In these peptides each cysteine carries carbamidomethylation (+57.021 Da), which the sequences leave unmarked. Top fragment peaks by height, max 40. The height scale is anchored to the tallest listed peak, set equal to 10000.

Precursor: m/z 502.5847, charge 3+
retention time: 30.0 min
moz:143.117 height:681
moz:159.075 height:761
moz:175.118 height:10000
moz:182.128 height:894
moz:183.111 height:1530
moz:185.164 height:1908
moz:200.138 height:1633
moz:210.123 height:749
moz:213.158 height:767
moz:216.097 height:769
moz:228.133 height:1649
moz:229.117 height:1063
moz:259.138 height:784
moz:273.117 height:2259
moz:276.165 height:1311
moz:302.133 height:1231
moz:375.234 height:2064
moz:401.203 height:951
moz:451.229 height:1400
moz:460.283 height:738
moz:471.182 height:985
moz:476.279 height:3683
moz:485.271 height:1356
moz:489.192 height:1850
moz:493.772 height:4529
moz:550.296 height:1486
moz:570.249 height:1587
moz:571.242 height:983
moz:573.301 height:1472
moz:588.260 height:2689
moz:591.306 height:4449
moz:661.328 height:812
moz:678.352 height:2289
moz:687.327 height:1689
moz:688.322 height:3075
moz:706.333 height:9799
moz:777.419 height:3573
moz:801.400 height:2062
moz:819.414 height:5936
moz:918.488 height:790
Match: ASQSDVVLDDTVTR
Confidence in the match: 99%
Mods: none; Calculated monoisotopic mass: 1504.7369 Da; Protein: Fatty acid synthase (fasn-1, P91871); Protein's organism: Caenorhabditis elegans; Order taken from the database: A1-S2, Q3-D5
Annotation:
m/z 159.075: b2
m/z 175.118: y1
m/z 185.164: int. VL-CO
m/z 213.158: int. VL
m/z 216.097: int. SQ
m/z 229.117: int. LD
m/z 259.138: a3
m/z 276.165: y2
m/z 302.133: int. SDV
m/z 375.234: y3
m/z 401.203: y7-H2O²⁺
m/z 451.229: y8-NH3²⁺
m/z 471.182: b5-H2O
m/z 476.279: y4
m/z 489.192: b5
m/z 570.249: b6-H2O
m/z 573.301: y5-H2O
m/z 588.260: b6
m/z 591.306: y5
m/z 687.327: b7
m/z 688.322: y6-H2O
m/z 706.333: y6
m/z 801.400: y7-H2O
m/z 819.414: y7
m/z 918.488: y8

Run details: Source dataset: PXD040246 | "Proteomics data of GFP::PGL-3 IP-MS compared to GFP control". The sample under study is from Caenorhabditis elegans. The sample: material: embryos; treatment: heat stress (26 °C); extract: GFP-Trap immunoprecipitation. Proteins were subjected to digestion with trypsin. Instrument and fragmentation method: Orbitrap Exploris 480, HCD.